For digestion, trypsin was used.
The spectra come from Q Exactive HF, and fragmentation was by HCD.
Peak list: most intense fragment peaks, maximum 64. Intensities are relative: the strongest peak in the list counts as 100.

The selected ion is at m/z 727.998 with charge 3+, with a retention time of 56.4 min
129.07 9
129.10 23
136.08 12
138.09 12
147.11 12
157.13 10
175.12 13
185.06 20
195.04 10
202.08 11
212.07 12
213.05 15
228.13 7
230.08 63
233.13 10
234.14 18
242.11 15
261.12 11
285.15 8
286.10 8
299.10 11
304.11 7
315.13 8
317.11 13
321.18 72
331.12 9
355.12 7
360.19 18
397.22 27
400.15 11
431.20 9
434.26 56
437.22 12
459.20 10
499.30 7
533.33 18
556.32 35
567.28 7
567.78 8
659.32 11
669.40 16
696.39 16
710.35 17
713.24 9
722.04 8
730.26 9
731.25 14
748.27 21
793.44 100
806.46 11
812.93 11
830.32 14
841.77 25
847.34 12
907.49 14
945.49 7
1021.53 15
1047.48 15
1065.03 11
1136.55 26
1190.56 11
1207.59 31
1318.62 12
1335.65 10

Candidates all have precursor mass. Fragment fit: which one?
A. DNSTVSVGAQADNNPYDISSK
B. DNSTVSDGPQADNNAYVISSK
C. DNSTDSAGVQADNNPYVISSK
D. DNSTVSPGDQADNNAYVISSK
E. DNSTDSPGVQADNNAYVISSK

The answer is C.

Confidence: near certain
What each peak is:
  129.07 int. AG
  129.10 y1-H2O
  136.08 immonium Y
  147.11 y1
  202.08 a2
  212.07 b2-H2O
  213.05 b2-NH3
  228.13 int. VQ
  230.08 b2
  233.13 int. PY-CO
  234.14 y2
  261.12 int. PY
  285.15 int. GVQ
  286.10 int. STD-H2O
  299.10 b3-H2O
  304.11 int. STD
  315.13 int. QAD
  317.11 b3
  321.18 y3
  331.12 int. DSAG
  360.19 int. PYV
  397.22 y7^2+
  400.15 b4-H2O
  434.26 y4
  533.33 y5
  659.32 y12-H2O^2+
  696.39 y6
  730.26 b8-H2O
  731.25 b8-NH3
  748.27 b8
  793.44 y7
  830.32 b9-NH3
  847.34 b9
  907.49 y8
  1021.53 y9
  1136.55 y10
  1190.56 y11-NH3
  1207.59 y11
  1318.62 y12-NH3
  1335.65 y12